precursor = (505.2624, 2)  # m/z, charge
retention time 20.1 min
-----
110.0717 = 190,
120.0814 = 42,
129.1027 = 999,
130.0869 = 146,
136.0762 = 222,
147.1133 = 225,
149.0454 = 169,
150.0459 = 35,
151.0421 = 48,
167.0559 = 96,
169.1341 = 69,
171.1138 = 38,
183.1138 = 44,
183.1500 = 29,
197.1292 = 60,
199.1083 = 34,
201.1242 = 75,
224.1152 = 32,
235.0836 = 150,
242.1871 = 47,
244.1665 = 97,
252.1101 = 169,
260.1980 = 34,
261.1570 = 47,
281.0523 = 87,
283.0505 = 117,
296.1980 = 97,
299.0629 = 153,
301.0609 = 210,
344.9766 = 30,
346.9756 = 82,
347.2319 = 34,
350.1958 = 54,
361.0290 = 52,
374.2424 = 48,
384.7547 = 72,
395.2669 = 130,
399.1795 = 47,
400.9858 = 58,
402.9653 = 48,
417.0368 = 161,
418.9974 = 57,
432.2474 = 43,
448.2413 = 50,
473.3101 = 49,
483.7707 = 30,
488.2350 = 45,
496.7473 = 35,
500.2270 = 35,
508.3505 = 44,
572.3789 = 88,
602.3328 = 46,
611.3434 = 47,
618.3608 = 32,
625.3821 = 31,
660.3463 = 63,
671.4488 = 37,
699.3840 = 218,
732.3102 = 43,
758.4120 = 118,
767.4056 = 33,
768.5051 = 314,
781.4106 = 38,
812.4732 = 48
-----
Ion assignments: 147.11 (y1 +K); 260.20 (y2 +I); 347.23 (y3 +S); 611.34 (y5 +TY); 758.41 (y6 +F); 448.24 (y7^2+ +H); 252.11 (b2 +NH); 399.18 (b3 +F); 500.23 (b4 +T); 129.10 (y1-H2O); 130.09 (y1-NH3); 242.19 (y2-H2O); 235.08 (b2-NH3); 732.31 (b6-H2O); 224.12 (a2); 496.75 (parent-NH3^2+); 110.07 (imm. H); 120.08 (imm. F); 136.08 (imm. Y)
Ranking:
* NHFTYSIK (very high, 99%)
Modifications: none; Calculated mass: 1008.5029 Da; Protein's organism: Saccharomyces cerevisiae; Neutral mass: 1008.510 Da

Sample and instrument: Species of origin: Saccharomyces cerevisiae. The sample: material: mitochondria; genotype: wild type; method: Orbitrap Exploris 480, DDA positive mode. Digestion was done with trypsin. Method used for fragmentation: HCD.